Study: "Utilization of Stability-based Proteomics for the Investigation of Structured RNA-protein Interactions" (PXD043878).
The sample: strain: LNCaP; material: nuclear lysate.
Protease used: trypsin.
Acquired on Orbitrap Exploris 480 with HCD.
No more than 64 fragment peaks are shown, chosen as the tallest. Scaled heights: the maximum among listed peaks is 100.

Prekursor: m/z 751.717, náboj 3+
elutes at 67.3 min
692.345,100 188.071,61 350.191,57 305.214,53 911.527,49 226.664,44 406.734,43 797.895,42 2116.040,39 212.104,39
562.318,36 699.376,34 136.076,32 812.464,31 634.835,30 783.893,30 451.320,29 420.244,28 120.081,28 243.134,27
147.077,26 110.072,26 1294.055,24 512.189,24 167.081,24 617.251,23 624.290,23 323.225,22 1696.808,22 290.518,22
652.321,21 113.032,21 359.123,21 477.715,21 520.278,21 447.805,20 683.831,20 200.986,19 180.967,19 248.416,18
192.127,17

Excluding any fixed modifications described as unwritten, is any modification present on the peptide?
Yep: a TMTpro tag on the N-terminus.

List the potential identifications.
[+304.2071]-DAAHLVNQDDPNVLEIW
Conf.: very high
Next best: none close

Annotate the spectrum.
immonium H 110.072
cleaved tag 305.214
b4²⁺ 350.191
internal-QDD 359.123
b5²⁺ 406.734
b1 420.244
b3 562.318
b9²⁺ 634.835
b10-NH3²⁺ 683.831
b10²⁺ 692.345
b4 699.376
b12²⁺ 797.895
b5 812.464
b6 911.527

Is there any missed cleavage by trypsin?
Zero missed sites.